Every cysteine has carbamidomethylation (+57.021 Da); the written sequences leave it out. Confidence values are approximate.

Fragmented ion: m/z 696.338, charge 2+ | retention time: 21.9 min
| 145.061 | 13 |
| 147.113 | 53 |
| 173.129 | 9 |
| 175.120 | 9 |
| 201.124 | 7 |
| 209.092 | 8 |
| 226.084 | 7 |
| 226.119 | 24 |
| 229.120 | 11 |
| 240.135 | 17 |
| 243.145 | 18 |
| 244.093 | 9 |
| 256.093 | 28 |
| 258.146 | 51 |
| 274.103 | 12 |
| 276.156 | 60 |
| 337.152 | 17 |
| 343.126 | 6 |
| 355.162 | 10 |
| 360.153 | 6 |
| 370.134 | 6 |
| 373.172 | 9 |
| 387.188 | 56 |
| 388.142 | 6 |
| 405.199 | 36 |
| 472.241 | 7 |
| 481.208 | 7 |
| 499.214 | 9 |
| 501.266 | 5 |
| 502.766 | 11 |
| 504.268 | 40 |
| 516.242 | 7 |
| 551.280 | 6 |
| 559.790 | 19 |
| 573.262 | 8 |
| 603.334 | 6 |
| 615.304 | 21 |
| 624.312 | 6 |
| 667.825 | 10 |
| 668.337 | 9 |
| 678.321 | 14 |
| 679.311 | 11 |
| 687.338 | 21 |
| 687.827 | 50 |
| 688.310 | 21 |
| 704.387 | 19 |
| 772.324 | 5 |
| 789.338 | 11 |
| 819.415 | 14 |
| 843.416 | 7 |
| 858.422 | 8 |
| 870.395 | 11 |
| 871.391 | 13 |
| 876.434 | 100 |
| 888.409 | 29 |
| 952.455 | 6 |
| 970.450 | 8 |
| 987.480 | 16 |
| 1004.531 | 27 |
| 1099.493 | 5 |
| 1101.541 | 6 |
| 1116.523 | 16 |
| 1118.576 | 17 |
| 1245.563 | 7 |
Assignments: 876.43 = y8, 276.16 = y2, 387.19 = y3-H2O, 147.11 = y1, 258.15 = y2-H2O, 687.83 = precursor-NH3 2+, 504.27 = y4, 405.20 = y3, 888.41 = b9, 256.09 = b3-H2O, 1004.53 = y9, 615.30 = y11-H2O 2+, 687.34 = precursor-H2O 2+, 704.39 = y6, 559.79 = y10 2+, 243.15 = int(NK), 1118.58 = y10, 987.48 = b10, 1116.52 = b11, 819.42 = y7, 145.06 = b2, 871.39 = b9-NH3, 274.10 = b3, 789.34 = b8, 229.12 = int(VE), 502.77 = y9 2+, 870.40 = b9-H2O, 667.83 = y12 2+, 373.17 = int(GDTV), 244.09 = int(EN), 173.13 = int(TV-CO), 499.21 = b5-NH3, 970.45 = b10-NH3, 858.42 = y8-H2O, 573.26 = b6, 516.24 = b5, 1245.56 = b12, 226.08 = int(EN-H2O), 201.12 = int(TV), 1101.54 = y10-NH3, 388.14 = b4, 370.13 = b4-H2O, 624.31 = y11 2+, 603.33 = y5, 551.28 = y10-NH3 2+, 360.15 = a4, 772.32 = b8-NH3, 1099.49 = b11-NH3
Top candidate: GSENKGDTVVEEK (0.99)
Explained intensity: 84% | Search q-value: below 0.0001 | Residues whose order the peaks leave open: none

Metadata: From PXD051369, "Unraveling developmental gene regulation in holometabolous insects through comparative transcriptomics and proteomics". The analysed material came from Bombyx mori. Sample conditions: material: whole animal; time: pupa, day 3 post-pupation; stage: pupa. Digestion enzyme: trypsin. The peptide ions were fragmented by HCD; the mass spectrometer was Orbitrap Exploris 480.